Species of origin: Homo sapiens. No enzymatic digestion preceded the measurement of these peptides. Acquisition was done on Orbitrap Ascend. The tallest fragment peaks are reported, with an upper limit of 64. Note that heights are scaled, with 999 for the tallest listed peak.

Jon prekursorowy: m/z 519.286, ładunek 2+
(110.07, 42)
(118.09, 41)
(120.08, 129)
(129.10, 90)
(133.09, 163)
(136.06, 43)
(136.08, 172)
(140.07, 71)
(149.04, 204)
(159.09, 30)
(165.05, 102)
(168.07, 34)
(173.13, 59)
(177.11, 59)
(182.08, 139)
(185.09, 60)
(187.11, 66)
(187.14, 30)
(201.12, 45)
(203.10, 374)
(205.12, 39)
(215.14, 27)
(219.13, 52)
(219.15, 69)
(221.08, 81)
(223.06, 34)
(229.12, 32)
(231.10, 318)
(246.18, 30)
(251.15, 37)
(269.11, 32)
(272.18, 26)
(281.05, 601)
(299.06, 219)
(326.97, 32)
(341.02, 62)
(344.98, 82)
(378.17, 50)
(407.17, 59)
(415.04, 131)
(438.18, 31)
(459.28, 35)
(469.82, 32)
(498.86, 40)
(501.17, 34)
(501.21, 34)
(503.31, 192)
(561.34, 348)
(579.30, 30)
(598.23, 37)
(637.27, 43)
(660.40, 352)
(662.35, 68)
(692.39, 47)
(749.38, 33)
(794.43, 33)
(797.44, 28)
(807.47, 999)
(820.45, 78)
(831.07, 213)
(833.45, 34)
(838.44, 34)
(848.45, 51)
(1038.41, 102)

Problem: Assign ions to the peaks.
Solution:
m/z 118.09: y1 +V
m/z 205.12: y2 +S
m/z 561.34: y5 +SRI
m/z 660.40: y6 +V
m/z 807.47: y7 +F
m/z 231.10: b2 +TE
m/z 378.17: b3 +F
m/z 833.45: b7
m/z 187.11: y2-H2O
m/z 203.10: a2
m/z 120.08: immonium F

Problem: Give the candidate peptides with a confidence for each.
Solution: TEFVSRISV
Estimated confidence: 99%
Competing matches: none

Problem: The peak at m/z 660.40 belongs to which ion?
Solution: m/z: 660.40 | Ion: y6 | Description: the last 6 residues (VSRISV), charge 1+